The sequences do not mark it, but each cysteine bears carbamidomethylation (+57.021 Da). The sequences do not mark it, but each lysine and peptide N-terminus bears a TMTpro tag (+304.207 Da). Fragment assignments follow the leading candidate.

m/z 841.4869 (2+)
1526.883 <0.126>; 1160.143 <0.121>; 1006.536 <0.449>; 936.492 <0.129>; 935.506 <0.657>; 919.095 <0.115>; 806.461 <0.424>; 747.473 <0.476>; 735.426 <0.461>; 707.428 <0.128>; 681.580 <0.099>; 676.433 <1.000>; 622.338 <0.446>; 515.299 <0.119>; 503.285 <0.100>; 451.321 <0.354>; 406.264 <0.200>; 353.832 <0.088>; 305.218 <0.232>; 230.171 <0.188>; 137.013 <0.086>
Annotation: 451.321: y1, 676.433: y3, 747.473: y4, 406.264: b1, 622.338: b3, 735.426: b4, 806.461: b5, 935.506: b6, 1006.536: b7, 707.428: a4, 305.218: tag ion
Sequence: TSELAEAPQK, probability 0.99
Mods: only the fixed ones | Intensity explained: 80% | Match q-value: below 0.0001 | Protein: Girdin (Ccdc88a, Q5SNZ0) | Residues: 439-448 | Observed mass: 1680.959 Da | Order not fixed by the main ion series: S2-E3, P8-Q9

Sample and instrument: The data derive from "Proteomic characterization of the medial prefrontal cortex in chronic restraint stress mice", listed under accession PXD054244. This one is from Mus musculus. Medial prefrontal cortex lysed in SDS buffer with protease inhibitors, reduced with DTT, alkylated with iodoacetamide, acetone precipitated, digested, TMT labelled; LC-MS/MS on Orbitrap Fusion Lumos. The sample: material: medial prefrontal cortex. Enzyme: trypsin. The peptides were measured on Orbitrap Fusion Lumos.